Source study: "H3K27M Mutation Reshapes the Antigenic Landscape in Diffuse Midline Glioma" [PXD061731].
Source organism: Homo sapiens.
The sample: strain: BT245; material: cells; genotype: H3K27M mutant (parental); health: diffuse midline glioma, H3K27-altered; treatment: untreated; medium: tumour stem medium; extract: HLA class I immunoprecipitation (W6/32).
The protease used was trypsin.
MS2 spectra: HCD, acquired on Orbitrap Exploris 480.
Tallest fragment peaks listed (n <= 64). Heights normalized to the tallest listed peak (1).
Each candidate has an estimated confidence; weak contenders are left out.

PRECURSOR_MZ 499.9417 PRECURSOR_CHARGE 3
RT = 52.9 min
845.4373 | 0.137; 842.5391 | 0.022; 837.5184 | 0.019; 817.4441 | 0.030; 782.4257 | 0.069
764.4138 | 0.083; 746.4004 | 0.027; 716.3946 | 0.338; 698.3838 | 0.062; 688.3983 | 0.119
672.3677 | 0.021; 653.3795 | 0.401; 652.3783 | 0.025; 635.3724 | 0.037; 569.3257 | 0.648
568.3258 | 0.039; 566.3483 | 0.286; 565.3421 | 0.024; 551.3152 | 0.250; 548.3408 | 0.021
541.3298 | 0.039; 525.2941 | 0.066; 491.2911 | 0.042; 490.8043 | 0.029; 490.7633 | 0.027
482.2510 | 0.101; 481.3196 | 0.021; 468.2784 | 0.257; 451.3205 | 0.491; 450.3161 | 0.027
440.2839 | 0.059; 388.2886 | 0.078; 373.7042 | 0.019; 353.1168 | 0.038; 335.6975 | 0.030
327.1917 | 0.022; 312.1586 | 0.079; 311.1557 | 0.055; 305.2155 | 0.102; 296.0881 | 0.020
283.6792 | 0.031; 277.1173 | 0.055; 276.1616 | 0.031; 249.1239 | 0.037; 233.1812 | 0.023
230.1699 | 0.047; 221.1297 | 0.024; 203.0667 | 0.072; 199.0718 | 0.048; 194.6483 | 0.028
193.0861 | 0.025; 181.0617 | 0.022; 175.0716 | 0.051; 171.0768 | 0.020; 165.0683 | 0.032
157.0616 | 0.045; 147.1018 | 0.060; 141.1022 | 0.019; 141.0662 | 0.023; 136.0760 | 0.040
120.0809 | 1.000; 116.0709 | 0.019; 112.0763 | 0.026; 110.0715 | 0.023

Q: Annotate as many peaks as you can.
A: y1 +K(tmtpro) at 451.3205 | y2 +D at 566.3483 | y2^2 at 283.6792 | y3 +S at 653.3795 | y3^2 at 327.1917 | y4 +E at 782.4257 | b1 +(tmtpro)-Y at 468.2784 | b2 +T at 569.3257 | b3 +F at 716.3946 | b4 +E at 845.4373 | y2-H2O at 548.3408 | y3-H2O at 635.3724 | y4-H2O at 764.4138 | b2-H2O at 551.3152 | b3-H2O at 698.3838 | a1 at 440.2839 | a2 at 541.3298 | a3 at 688.3983 | a4 at 817.4441 | SD-CO internal at 175.0716 | SD internal at 203.0667 | TF-CO internal at 221.1297 | TF internal at 249.1239 | FE internal at 277.1173 | imm F at 120.0809 | imm Y at 136.0760 | intact tag at 305.2155

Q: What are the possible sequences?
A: (tmtpro)-YTFESDK(tmtpro)
Conf.: 99%

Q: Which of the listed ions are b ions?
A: b1, b2, b3 and b4.